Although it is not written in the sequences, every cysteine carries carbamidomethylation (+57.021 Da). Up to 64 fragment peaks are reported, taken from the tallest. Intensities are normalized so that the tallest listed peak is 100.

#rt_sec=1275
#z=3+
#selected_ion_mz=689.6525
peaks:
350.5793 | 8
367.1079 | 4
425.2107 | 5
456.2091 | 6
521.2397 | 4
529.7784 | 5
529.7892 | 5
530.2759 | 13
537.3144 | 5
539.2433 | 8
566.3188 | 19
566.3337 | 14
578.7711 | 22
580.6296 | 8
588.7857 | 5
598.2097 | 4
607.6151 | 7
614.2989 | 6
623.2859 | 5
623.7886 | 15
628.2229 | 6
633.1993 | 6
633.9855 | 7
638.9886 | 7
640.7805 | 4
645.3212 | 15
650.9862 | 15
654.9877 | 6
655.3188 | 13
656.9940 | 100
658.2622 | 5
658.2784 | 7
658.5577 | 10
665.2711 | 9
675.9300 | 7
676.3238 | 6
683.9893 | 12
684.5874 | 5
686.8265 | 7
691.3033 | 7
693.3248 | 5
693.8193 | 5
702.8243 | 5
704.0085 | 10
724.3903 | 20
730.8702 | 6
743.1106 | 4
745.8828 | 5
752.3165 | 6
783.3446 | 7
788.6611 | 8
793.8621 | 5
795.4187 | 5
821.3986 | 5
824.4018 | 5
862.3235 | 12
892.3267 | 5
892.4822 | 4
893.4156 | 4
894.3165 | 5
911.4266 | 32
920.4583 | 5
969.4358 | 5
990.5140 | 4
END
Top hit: ETPRPEGGSPS(ph)PAGTPPQPK
Confidence: 90%
Alternative assignments: none in contention
Chemical formula: C85H136N25O33P
Theoretical neutral mass: 2065.9470 Da
Precursor mass error: -5.5 ppm
Explained intensity: 43%
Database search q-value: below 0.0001
Protein match: Junctophilin-2 (JPH2, Q9BR39)
Location: 476-495
Measured neutral mass: 2065.936 Da
Stretches of unproven order: E1-G8, P10-S11, P12-A13, G14-T15, P16-K20
Matched peaks: precursor-H3PO4+++ 656.99 | b9 911.43 | y11++ 578.77 | y7 724.39 | y5 566.33 | precursor-NH3+++ 683.99 | b11-H3PO4++ 539.24 | y16-H2O++ 783.34 | b9++ 456.21 | b13-H3PO4++ 623.29 | y19-H3PO4++ 920.46 | b8 824.40 | b6-NH3 693.32 | y11-H3PO4++ 529.79 | y9 892.48 | b9-H2O 893.42 | y10-H2O++ 521.24

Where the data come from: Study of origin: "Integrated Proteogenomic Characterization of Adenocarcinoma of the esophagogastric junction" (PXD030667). In terms of species, the sample is from Homo sapiens. Protease used: trypsin. The experiment used autoflex as its mass spectrometer.